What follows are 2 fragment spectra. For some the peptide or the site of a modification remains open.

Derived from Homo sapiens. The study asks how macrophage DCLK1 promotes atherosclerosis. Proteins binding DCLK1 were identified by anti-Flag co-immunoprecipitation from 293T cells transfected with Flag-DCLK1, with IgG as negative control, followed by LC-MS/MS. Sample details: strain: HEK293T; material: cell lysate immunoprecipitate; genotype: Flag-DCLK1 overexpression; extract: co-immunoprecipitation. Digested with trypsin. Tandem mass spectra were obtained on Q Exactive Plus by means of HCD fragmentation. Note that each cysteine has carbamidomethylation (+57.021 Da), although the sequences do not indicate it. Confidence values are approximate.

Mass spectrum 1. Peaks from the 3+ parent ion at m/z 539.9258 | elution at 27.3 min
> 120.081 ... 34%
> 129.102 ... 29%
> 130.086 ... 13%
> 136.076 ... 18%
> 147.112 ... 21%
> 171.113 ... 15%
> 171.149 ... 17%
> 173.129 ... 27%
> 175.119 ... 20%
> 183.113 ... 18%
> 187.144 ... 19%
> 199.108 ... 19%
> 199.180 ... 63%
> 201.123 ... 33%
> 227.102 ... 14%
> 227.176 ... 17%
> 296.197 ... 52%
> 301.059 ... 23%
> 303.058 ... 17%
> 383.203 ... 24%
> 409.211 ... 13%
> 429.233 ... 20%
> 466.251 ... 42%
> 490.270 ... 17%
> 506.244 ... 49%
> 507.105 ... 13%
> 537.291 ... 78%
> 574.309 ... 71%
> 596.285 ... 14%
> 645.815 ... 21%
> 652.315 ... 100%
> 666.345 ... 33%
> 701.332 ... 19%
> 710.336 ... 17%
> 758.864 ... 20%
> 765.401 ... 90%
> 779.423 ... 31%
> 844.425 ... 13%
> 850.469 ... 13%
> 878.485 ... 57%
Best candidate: TPEVD(-18.01)DEALEKFDK
Confidence: 40%
Close rivals: TPEVDD(-18.01)EALEKFDK [40%]; TPEVDDE(-18.01)ALEKFDK [5%]
The site of the modification is ambiguous.
From protein: Beta-lactoglobulin (LGB, P02754)
Interpreted peaks, taking the likeliest candidate:
* 120.081 = imm F
* 129.102 = y(1)-H2O
* 130.086 = y(1)-NH3
* 147.112 = y(1)
* 171.113 = a(2)
* 199.108 = b(2)
* 409.211 = y(3)
* 506.244 = y(13)^3
* 596.285 = y(10)^2
* 645.815 = y(11)^2
* 666.345 = y(5)
* 701.332 = y(12)-H2O^2
* 710.336 = y(12)^2
* 758.864 = y(13)^2
* 779.423 = y(6)
* 850.469 = y(7)

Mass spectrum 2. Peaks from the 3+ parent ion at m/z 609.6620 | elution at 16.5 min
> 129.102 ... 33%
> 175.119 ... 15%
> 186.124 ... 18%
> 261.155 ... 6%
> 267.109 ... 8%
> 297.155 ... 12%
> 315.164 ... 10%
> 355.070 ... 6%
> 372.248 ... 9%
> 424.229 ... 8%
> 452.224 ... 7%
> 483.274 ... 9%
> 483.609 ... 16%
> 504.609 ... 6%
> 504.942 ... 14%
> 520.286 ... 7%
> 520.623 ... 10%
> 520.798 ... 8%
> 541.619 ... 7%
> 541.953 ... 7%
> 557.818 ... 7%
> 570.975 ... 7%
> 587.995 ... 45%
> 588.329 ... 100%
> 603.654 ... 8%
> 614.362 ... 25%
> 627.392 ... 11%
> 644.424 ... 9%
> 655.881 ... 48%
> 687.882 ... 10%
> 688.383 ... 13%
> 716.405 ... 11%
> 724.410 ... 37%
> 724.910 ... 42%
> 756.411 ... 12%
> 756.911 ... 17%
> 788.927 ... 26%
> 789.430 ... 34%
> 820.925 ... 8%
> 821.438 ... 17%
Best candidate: GKEHM(+15.99)IQNEVSILRR at M+1
Confidence: 99%
Bonds covered: 8 of 14; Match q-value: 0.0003; From protein: Serine/threonine-protein kinase DCLK1 (DCLK1, O15075)
Interpreted peaks:
* 175.119 = y(1)
* 186.124 = b(2)
* 297.155 = b(3)-H2O
* 315.164 = b(3)
* 372.248 = y(6)^2
* 424.229 = a(4)
* 452.224 = b(4)
* 504.609 = y(12)^3
* 504.942 = y(12)^3 M+1
* 557.818 = y(9)^2
* 587.995 = precursor-CH4SO^3
* 588.329 = precursor-CH4SO^3 M+1
* 603.654 = precursor-NH3^3
* 614.362 = y(10)^2
* 627.392 = y(5)-NH3
* 644.424 = y(5)
* 655.881 = y(11)-CH4SO^2
* 687.882 = y(11)^2
* 688.383 = y(11)^2 M+1
* 724.410 = y(12)-CH4SO^2
* 724.910 = y(12)-CH4SO^2 M+1
* 756.411 = y(12)^2
* 756.911 = y(12)^2 M+1
* 788.927 = y(13)-CH4SO^2
* 789.430 = y(13)-CH4SO^2 M+1
* 820.925 = y(13)^2